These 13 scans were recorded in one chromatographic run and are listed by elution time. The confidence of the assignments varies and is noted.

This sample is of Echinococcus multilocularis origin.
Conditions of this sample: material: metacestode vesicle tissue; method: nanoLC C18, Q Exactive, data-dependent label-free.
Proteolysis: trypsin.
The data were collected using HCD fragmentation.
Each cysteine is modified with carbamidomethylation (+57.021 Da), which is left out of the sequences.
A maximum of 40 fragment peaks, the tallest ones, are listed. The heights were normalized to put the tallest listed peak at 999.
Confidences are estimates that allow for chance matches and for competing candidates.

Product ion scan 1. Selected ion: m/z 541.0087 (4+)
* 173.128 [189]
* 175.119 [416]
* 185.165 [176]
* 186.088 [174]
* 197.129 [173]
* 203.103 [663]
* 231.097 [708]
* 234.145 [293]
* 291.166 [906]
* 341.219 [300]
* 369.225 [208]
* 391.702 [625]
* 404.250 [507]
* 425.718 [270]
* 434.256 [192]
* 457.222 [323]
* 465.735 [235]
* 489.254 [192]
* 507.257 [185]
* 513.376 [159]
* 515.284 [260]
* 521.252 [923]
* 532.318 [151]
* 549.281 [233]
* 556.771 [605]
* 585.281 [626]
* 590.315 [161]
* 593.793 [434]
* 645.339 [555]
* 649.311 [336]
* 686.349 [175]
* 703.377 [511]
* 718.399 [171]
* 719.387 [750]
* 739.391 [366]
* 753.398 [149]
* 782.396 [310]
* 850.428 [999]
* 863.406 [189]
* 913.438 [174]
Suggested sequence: M(ox)RELVHMQAGQCGNQIGSK at M+1
ID confidence: confident, 99%
Chemical formula: C86H146N30O29S3
Monoisotopic mass: 2159.0034 Da
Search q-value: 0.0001
Protein: Tubulin beta-3 chain (TUB-3, Q9NFZ5)
Residues the ladder does not order: M1-V5, G13-Q15, S18-K19
Peak labels: internal GQ 186.088; y2 234.145; y3 291.166; b6++ 391.702; y4 404.250; b7++ 457.222; y5-NH3 515.284; b8++ 521.252; b9++ 556.771; b10++ 585.281; b5 645.339; b11++ 649.311; y7-NH3 686.349; y7 703.377; b6-CH4SO 718.399; b6 782.396; y8 863.406; b7 913.438

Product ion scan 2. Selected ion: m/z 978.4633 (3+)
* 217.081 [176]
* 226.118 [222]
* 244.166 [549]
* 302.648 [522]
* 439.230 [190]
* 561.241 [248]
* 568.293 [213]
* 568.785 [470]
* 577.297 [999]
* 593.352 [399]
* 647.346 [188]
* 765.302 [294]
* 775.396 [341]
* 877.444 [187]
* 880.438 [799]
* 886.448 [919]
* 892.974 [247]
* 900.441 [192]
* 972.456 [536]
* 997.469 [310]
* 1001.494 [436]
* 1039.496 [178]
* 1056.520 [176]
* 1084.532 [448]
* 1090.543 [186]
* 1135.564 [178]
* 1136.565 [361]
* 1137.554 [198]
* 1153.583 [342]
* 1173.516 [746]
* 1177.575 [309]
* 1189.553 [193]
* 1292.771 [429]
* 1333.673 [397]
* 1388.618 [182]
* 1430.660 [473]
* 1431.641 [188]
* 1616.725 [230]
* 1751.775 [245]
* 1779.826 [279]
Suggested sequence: SENYDRPPVDLSGWYPPGHGDVYRR at M+1
ID confidence: probable, 90%
Chemical formula: C131H186N38O40
Monoisotopic mass: 2931.3689 Da
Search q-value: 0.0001
Protein: UTP--glucose-1-phosphate uridylyltransferase (EmuJ_000843500, A0A068Y7S5)
Residues the ladder does not order: S1-E2, N3-R6, P7-D10, L11-G13, P17-D21, V22-R25
Peak labels: b2 217.081; internal PPGHGD 561.241; y10-H2O++ 568.293; y10-NH3++ 568.785; y10++ 577.297; y4 593.352; b6 765.302; y15++ 880.438; prec-NH3+++ 972.456; y9-NH3 1039.496; y9 1056.520; y19++ 1084.532; y10-H2O 1135.564; y10-NH3 1136.565; y10 1153.583; b10 1173.516; b13 1430.660; b14 1616.725; b15 1779.826

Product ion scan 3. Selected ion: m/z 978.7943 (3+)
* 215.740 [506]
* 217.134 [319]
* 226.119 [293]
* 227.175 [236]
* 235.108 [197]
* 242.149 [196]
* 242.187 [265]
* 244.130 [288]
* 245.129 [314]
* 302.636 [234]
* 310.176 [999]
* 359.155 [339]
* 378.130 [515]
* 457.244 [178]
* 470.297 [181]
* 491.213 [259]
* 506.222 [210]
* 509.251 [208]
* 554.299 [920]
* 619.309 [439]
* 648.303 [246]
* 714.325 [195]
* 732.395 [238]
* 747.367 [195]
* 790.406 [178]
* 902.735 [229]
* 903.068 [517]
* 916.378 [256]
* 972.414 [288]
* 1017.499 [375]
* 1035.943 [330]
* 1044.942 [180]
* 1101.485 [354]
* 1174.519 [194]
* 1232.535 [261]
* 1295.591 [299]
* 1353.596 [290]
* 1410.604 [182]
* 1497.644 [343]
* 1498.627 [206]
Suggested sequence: IIKDDFLQQNGYSDYDRFCPFYK at M+2
ID confidence: likely, 75%
Other candidates: IIKDDFLQQN(deam)GYSDYDRFCPFYK at M+1 (unlikely, 15%)
Protein: H(+)-transporting two-sector ATPase (EmuJ_000183100, A0A087W0E8)
Peak labels, assuming the first: internal PF-CO 217.134; b2 227.175; internal LQ 242.149; internal IK 242.187; internal KD 244.130; internal PF 245.129; y2 310.176; internal KDD 359.155; internal DDF 378.130; y3 457.244; b4 470.297; internal DDFL 491.213; internal KDDF 506.222; y7++ 509.251; y4 554.299; y9++ 648.303; y5 714.325; b6 732.395; y21+++ 902.735; y21+++ isotope 903.068; y14++ 916.378; y7 1017.499; y16-NH3++ 1035.943; y18++ 1174.519; y9 1295.591; y21++ 1353.596; y10 1410.604; y11 1497.644

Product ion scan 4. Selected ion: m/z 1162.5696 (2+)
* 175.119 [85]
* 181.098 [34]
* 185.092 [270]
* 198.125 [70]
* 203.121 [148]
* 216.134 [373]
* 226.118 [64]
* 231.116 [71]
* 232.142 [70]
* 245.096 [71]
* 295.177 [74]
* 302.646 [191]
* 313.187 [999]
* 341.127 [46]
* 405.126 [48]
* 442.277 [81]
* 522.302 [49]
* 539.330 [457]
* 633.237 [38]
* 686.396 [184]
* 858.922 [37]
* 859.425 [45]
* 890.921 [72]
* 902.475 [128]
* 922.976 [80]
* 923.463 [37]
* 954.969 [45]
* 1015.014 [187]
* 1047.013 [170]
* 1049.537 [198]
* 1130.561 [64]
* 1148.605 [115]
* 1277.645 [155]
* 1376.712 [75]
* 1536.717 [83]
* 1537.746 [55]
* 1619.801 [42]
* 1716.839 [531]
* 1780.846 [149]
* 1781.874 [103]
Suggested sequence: MVPSKPM(ox)CVEVFSEFPPLGR at M+1
ID confidence: confident, 99%
Chemical formula: C104H163N25O29S3
Monoisotopic mass: 2322.1211 Da
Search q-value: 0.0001
Residues the ladder does not order: M1-V2, P3-S4, P6-C8, S13-E14, P17-L18
Peak labels: y1 175.119; a2 203.121; b2 231.116; y2 232.142; internal PSK-H2O 295.177; internal PSK 313.187; internal PM(ox)C 405.126; y4 442.277; y5-NH3 522.302; y5 539.330; internal PM(ox)CVE 633.237; y6 686.396; y15-CH4SO++ 858.922; y15-CH4SO++ isotope 859.425; y15++ 890.921; y8 902.475; y16-CH4SO++ 922.976; y16++ 954.969; y18-CH4SO++ 1015.014; y18++ 1047.013; y9 1049.537; y10 1148.605; y11 1277.645; y12 1376.712; y15-CH4SO 1716.839; y15 1780.846

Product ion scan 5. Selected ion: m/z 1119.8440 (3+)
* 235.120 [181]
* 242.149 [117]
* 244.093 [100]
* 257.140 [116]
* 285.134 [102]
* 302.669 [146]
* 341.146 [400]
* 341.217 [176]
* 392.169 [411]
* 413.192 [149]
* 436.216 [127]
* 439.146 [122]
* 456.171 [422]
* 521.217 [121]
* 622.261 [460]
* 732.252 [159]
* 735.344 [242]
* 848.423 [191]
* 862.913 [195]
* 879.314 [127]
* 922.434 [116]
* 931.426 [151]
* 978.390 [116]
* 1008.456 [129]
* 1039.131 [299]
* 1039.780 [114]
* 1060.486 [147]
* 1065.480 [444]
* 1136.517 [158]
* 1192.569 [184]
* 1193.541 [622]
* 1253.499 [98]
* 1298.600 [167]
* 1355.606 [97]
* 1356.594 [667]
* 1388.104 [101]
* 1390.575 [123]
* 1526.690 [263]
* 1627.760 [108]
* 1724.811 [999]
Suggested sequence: AGLPNEDM(ox)EFVQ(deam)FHPTGIYGAGCLITEGCR at M+1
ID confidence: possible, 45%
Other candidates: AGLPNEDM(ox)EFVQFHPTGIYGAGCLITEGCR at M+2 (possible, 40%); AGLPN(deam)EDM(ox)EFVQFHPTGIYGAGCLITEGCR at M+1 (unlikely, 5%)
Peak labels, assuming the first: internal HP 235.120; b3 242.149; internal NE 244.093; internal FH-CO 257.140; internal FH 285.134; internal PNE 341.146; y3 392.169; b5-NH3 436.216; internal PNED 456.171; y4 521.217; y5 622.261; internal PNEDM(ox)E 732.252; y6 735.344; y7 848.423; y16++ 862.913; y17-H2O++ 922.434; y17++ 931.426; y8 1008.456; y19-H2O++ 1060.486; y9 1065.480; y10 1136.517; y21++ 1192.569; y11 1193.541; y12 1356.594; y24++ 1388.104; y14 1526.690; y15 1627.760; y16 1724.811

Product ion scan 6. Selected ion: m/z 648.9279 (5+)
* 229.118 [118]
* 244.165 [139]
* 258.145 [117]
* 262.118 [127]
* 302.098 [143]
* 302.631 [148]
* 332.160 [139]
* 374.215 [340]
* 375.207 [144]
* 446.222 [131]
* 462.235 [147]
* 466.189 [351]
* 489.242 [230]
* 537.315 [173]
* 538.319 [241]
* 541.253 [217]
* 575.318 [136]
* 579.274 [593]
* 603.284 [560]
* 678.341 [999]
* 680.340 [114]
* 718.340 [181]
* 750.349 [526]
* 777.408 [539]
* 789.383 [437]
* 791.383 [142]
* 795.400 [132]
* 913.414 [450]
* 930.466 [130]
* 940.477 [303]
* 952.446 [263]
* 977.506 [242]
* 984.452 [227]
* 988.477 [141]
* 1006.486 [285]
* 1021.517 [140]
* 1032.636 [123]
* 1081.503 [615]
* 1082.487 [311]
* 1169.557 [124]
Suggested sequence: M(ox)KEIAEAYLGTEVTHAVVTVPAYFNDAQR at M+1
ID confidence: probable, 90%
Chemical formula: C144H223N37O46S
Monoisotopic mass: 3238.5969 Da
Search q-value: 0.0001
Residues the ladder does not order: M1-E6, L9-V17, V18-V20, A27-R29
Peak labels: internal EV 229.118; internal KE 258.145; internal FN 262.118; internal PAY 332.160; y3 374.215; y4 489.242; y9++ 541.253; y5 603.284; b6 718.340; y6 750.349; b7 789.383; y7 913.414; b17++ 930.466; b8 952.446; y8 984.452; b19-H2O++ 1021.517; y9 1081.503

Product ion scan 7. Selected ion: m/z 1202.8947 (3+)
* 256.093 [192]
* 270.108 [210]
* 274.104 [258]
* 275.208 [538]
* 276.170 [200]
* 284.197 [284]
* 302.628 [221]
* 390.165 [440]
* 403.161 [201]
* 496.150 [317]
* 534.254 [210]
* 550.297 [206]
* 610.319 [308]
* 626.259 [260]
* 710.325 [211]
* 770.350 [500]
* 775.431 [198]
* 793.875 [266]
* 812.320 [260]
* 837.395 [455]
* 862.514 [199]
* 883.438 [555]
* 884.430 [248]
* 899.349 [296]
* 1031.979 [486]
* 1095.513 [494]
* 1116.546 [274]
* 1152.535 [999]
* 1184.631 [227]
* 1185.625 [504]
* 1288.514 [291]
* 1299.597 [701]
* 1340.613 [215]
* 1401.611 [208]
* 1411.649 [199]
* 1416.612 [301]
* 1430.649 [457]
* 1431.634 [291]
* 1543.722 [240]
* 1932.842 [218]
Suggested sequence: LLGESFKPEDFHGESPYEIMFGPDICGYDKK at M+1
ID confidence: probable, 90%
Chemical formula: C164H237N37O51S2
Monoisotopic mass: 3604.6531 Da
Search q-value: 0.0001
Residues the ladder does not order: L1-G3, E4-K7, P8-D10, F11-E14, P16-E18, P23-D24, G27-D29
Peak labels: internal GES-H2O 256.093; internal GPD 270.108; internal GES 274.104; y2 275.208; internal FK 276.170; b3 284.197; internal PYE 390.165; internal CGYD 496.150; y5 610.319; internal PEDFH 626.259; y6 770.350; b7 775.431; b14++ 793.875; b15++ 837.395; y7 883.438; b18++ 1031.979; y9 1095.513; b10 1116.546; y10 1152.535; y11 1299.597; y12 1430.649; y13 1543.722

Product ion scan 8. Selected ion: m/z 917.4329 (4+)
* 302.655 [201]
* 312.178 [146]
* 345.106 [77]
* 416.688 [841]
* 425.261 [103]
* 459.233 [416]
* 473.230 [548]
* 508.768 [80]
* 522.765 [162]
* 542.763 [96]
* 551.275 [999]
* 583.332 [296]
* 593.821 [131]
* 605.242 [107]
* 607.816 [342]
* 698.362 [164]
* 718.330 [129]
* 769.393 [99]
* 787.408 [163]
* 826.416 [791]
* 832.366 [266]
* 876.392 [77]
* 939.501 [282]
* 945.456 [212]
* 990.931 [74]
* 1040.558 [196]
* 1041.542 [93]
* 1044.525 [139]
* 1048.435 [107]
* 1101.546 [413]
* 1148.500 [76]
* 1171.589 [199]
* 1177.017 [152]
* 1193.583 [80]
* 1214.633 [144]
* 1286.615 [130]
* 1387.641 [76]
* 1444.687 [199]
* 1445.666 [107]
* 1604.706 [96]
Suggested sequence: SNHEHLNIVGIVGSIDNDFCGTDMTIGADSALHR at M+1
ID confidence: confident, 99%
Chemical formula: C153H241N47O54S2
Monoisotopic mass: 3664.6998 Da
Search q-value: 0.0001
Protein: ATP-dependent 6-phosphofructokinase (EmuJ_001128600, A0A068YG69)
Residues the ladder does not order: S1-H5, S14-I15, N17-D18, G21-T22, S30-A31, H33-R34
Peak labels: y2 312.178; internal DND 345.106; b7++ 416.688; y3 425.261; b8++ 473.230; b9++ 522.765; b10-NH3++ 542.763; b10++ 551.275; y5 583.332; b5 605.242; b11++ 607.816; y6 698.362; b6 718.330; y7 769.393; y8 826.416; b7 832.366; y16++ 876.392; y9 939.501; b8 945.456; y18++ 990.931; y10 1040.558; b9 1044.525; y19++ 1048.435; b10 1101.546; y21++ 1148.500; y11 1171.589; y22++ 1177.017; b11 1214.633; y12 1286.615; y14 1444.687; y15 1604.706

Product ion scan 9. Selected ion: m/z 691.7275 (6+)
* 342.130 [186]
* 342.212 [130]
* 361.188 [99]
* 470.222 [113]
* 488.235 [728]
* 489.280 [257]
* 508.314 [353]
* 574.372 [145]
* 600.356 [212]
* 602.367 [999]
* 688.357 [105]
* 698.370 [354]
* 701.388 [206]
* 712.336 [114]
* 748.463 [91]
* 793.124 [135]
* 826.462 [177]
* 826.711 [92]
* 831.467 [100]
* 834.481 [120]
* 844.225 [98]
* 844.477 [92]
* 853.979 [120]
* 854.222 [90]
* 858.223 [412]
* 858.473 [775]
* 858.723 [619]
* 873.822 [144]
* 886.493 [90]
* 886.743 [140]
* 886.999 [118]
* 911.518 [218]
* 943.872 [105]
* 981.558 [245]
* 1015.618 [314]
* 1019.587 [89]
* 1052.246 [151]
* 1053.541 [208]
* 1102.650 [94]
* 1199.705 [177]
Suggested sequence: KNVFIIGATNRPDIIDGAILRPGRLDQLIYIPLPDEK at M+1
ID confidence: possible, 55%
Peak labels: internal PDE 342.130; b3 342.212; internal NVF 361.188; y4-H2O 470.222; y4 488.235; b4 489.280; a5 574.372; b5 602.367; y6 698.370; y21+++ 793.124; y22+++ 831.467

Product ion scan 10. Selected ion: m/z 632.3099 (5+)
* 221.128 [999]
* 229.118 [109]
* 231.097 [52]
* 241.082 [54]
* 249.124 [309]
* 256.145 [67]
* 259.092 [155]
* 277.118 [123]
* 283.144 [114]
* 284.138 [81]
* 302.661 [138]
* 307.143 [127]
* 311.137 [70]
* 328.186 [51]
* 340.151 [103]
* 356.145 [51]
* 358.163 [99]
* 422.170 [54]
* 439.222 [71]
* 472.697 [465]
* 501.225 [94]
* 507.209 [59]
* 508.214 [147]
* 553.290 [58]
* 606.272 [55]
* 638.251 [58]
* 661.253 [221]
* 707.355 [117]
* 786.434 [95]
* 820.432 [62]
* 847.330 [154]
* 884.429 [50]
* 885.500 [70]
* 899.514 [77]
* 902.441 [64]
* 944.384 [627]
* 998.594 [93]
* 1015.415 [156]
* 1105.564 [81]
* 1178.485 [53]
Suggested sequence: TFEEVVLDKSKDVLVEFYAPWCGHCK at M+1
ID confidence: probable, 90%
Chemical formula: C144H214N34O42S2
Monoisotopic mass: 3155.5096 Da
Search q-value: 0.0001
Protein: Protein disulfide-isomerase (EmuJ_001022300, A0A068YGS7)
Residues the ladder does not order: T1-F2, V6-F17, G23-H24, C25-K26
Peak labels: a2 221.128; internal EV 229.118; internal EE-CO 231.097; internal EE-H2O 241.082; b2 249.124; internal PW-CO 256.145; internal EE 259.092; internal FE 277.118; internal FY-CO 283.144; internal PW 284.138; y2 307.143; internal FY 311.137; internal EVV 328.186; internal EEV-H2O 340.151; internal EEV 358.163; y7++ 472.697; y4 501.225; b4 507.209; y8++ 508.214; b5 606.272; internal PWCGH 638.251; y5 661.253; y6 847.330; y7 944.384; y8 1015.415; y9 1178.485

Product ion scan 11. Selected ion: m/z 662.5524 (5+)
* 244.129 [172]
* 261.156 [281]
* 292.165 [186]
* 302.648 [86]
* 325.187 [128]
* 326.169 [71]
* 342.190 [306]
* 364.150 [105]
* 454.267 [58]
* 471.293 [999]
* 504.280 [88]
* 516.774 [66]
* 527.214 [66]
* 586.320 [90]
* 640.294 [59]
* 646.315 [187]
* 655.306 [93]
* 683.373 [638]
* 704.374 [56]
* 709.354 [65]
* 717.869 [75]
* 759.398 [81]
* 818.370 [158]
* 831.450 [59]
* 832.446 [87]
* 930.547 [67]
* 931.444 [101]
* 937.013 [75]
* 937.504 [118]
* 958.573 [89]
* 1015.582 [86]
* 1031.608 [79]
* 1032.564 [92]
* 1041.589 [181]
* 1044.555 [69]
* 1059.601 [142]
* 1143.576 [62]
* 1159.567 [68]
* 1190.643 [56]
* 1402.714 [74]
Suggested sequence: YKTDFYILDKFPLAIRPFYTMPDPLNK at M+2
ID confidence: probable, 90%
Chemical formula: C160H236N34O40S
Monoisotopic mass: 3305.7199 Da
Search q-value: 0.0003
Protein: Aspartate--tRNA ligase, cytoplasmic (EmuJ_000777100, A0A068YAA8)
Residues the ladder does not order: Y1-K2, T3-F5, I7-D9, K10-F11, P12-M21, P24-L25, N26-K27
Peak labels: y2-NH3 244.129; y2 261.156; b2 292.165; internal PLN 325.187; internal DPL 326.169; y6++ 342.190; internal TDF 364.150; y4-NH3 454.267; y4 471.293; internal LDKF 504.280; internal TDFY 527.214; y5 586.320; b5 655.306; y6 683.373; b11-NH3++ 709.354; b11++ 717.869; b6 818.370; y16++ 937.013; b17-H2O++ 1032.564; b9 1159.567

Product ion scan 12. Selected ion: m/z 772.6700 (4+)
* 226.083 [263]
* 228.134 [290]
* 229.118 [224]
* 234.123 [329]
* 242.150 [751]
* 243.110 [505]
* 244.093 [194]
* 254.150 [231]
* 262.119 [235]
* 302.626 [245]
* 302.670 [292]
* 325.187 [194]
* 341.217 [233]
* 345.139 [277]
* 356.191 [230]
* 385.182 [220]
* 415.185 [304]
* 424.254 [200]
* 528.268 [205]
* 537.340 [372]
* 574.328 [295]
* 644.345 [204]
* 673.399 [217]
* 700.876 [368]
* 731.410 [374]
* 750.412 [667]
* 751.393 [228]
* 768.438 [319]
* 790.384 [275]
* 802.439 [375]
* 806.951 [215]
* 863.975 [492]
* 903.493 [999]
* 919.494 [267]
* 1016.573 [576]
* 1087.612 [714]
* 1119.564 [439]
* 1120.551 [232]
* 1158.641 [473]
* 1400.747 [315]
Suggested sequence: LALGTVGYTGADIQNLVNQAAITAGLREEK at M+1
ID confidence: probable, 90%
Chemical formula: C134H224N38O45
Monoisotopic mass: 3085.6408 Da
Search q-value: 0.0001
Protein: ATP dependent zinc metalloprotease YME1 (EmuJ_000847400, A0A068YC81)
Residues the ladder does not order: L1-D12, I13-Q14, N18-Q19, G25-K30
Peak labels: internal NL 228.134; internal DI 229.118; internal IQ 242.150; internal QN 243.110; internal GAD 244.093; internal TGAD 345.139; internal IQN 356.191; internal NQAA 385.182; b6-H2O 537.340; y13++ 700.876; y6 731.410; y14++ 750.412; y7 802.439; y15++ 806.951; y16++ 863.975; y8 903.493; y17-NH3++ 919.494; y9 1016.573; y10 1087.612; b12 1119.564; y11 1158.641; y13 1400.747

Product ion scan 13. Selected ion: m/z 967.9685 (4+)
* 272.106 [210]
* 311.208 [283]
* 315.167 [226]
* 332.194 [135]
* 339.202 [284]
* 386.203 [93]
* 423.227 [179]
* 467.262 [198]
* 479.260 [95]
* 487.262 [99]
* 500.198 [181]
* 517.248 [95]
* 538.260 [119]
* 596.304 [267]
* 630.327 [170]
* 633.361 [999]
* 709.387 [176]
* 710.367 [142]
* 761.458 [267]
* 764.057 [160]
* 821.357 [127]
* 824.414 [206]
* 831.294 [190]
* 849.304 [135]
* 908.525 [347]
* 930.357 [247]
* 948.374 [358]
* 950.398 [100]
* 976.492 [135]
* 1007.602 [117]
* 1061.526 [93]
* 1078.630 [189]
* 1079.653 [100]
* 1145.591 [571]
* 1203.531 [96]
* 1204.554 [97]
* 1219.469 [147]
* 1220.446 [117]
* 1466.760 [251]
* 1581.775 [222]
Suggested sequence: EATDTCNGVMASLNLPAAVQEIDGSEDAVFKPLFEK at M+2
ID confidence: probable, 85%
Chemical formula: C167H264N42O59S2
Monoisotopic mass: 3865.8390 Da
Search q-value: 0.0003
Protein: Programmed cell death 6 interacting protein (EmuJ_000997550, A0A068YG08)
Residues the ladder does not order: E1-G8, M10-L15, P16-A17, A18-V19, Q20-I22, G24-D27, P32-L33, F34-K36
Peak labels: internal SLN 315.167; internal PAAV 339.202; internal ASLN 386.203; y3 423.227; internal PAAVQ 467.262; b5-H2O 500.198; internal PAAVQE 596.304; y5 633.361; y6 761.458; y21+++ 764.057; b8-H2O 831.294; b8 849.304; y7 908.525; b9-H2O 930.357; b9 948.374; y17++ 976.492; y8 1007.602; y19++ 1061.526; y9 1078.630; y21++ 1145.591; b12-H2O 1219.469; b12-NH3 1220.446; y13 1466.760; y14 1581.775